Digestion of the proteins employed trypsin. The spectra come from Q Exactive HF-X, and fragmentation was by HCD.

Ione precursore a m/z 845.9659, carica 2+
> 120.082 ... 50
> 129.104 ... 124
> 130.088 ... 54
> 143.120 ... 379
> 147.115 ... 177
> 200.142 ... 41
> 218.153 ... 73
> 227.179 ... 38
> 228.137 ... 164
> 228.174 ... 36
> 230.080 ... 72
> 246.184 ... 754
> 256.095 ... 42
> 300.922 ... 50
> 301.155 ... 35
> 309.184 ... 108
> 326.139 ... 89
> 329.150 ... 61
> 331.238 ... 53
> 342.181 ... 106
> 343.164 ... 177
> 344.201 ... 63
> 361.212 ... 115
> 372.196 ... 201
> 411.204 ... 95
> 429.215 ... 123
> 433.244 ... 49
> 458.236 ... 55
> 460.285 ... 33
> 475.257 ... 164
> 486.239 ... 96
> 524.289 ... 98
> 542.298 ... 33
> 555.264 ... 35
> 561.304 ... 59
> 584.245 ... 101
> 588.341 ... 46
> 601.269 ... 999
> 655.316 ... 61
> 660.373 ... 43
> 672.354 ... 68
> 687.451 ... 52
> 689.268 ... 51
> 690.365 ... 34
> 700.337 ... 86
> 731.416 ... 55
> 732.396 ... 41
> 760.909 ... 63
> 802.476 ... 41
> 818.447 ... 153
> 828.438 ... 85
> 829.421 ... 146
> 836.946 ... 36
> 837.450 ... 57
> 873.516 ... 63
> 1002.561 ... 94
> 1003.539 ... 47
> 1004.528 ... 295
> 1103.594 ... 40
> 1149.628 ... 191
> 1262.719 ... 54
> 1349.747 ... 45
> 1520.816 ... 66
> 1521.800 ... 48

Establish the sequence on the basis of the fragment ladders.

Precursor record: m/z 845.9659 | charge 2+ | neutral mass 1689.917 Da.

The y ladder begins at 19.018 (water plus a proton) and is read from the C-terminus:
y1 147.115: +128.097 = K
y2 218.153: +71.038 = A
y3 331.238: +113.085 = L/I
y4 460.285: +129.047 = E
y6 687.451: +227.166 = perhaps K + V (order unknown)
y7 802.476: +115.025 = D
y8 873.516: +71.040 = A
y9 1002.561: +129.045 = E
y10 1149.628: +147.067 = F
y11 1262.719: +113.091 = L/I
y12 1349.747: +87.028 = S
y14 1520.816: +171.069 = perhaps G + N (order unknown)
From: last y ion; to: whole peptide (MH+); difference: 170.11 = perhaps A + V, or G + L/I (order unknown)

With a proton (1.007) as the starting point, the b ladder from the N-terminus reads:
b2 228.137: +227.130 = perhaps A + R, or L/I + N, or Q + V (order unknown)
b3 342.181: +114.044 = N
b4 429.215: +87.034 = S
b5 542.298: +113.083 = L/I

From b 228.137, y 1520.816 and the neutral mass: 57.02 = G

Together the steps give <170.11>GNSLFEAD<227.166>ELAK, with each open stretch written as its mass. Mass does not tell L from I, so L stands for either.

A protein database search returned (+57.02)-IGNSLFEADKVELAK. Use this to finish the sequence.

(+57.02)-I accounts for the 170.11 gap (calc. 170.106).
KV accounts for the 227.166 gap (calc. 227.163).
Its calculated mass is 1689.894 Da, and the precursor gives 1689.917.

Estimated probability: 85%
Fragment assignments:
120.082 imm. F
129.104 y1-H2O+
130.088 y1-NH3+
143.120 a1+
147.115 y1+
200.142 a2+
218.153 y2+
228.137 b2+
331.238 y3+
342.181 b3+
372.196 int. GNSL
411.204 b4-H2O+
429.215 b4+
460.285 y4+
524.289 b5-H2O+
542.298 b5+
687.451 y6+
732.396 y13++
760.909 y14++
802.476 y7+
837.450 precursor-NH3++
873.516 y8+
1002.561 y9+
1149.628 y10+
1262.719 y11+
1349.747 y12+
1520.816 y14+